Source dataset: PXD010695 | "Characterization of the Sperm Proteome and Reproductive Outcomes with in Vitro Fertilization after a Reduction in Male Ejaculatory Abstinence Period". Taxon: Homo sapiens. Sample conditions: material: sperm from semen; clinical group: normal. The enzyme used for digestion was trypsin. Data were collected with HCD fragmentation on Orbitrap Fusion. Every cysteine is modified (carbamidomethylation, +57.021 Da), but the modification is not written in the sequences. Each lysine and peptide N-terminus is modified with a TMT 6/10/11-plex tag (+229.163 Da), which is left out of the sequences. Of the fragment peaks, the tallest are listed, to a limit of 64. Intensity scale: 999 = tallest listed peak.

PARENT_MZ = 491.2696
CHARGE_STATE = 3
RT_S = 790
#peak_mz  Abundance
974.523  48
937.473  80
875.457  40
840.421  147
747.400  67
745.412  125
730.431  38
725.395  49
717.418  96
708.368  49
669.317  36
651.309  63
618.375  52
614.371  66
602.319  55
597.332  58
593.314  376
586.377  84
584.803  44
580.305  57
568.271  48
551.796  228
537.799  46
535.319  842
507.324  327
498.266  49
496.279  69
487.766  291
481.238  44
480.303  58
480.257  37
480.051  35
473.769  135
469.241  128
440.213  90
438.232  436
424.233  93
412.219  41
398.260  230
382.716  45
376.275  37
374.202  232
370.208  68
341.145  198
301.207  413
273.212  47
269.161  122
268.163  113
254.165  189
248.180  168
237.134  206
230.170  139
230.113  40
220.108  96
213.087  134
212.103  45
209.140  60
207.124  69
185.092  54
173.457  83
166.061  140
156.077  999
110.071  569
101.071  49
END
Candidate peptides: {"APHPDQVQTLH": "good, 90%"}
PTMs: only the fixed ones
Molecular formula: C62[13C]4H103N18[15N]O19
Intensity explained: 77%
Bond coverage: 10 of 10
Protein: Leucine-rich repeat-containing protein 37B (LRRC37B, Q96QE4)
Organism: Homo sapiens
Observed mass: 1470.787 Da
Order taken from the database: none
Ions assigned:
ion	m/z
y1	156.077
y2	269.161
y3	370.208
y4	498.266
y5	597.332
y6	725.395
y7	840.421
y8	937.473
y8²⁺	469.241
b1	301.207
b2	398.260
b3	535.319
b3²⁺	268.163
b5	747.400
b5²⁺	374.202
b6	875.457
b6²⁺	438.232
b7	974.523
b7²⁺	487.766
b8²⁺	551.796
b9²⁺	602.319
y4-H2O	480.257
y4-NH3	481.238
y5-NH3	580.305
y6-NH3	708.368
b9-H2O²⁺	593.314
a1	273.212
a3	507.324
internal-PD-CO	185.092
internal-QT-H2O	212.103
internal-PD	213.087
internal-QT	230.113
internal-PDQ	341.145
internal-PDQV	440.213
internal-PDQVQ	568.271
internal-PDQVQT	669.317
Imm-Q	101.071
Imm-H	110.071
intact tag	230.170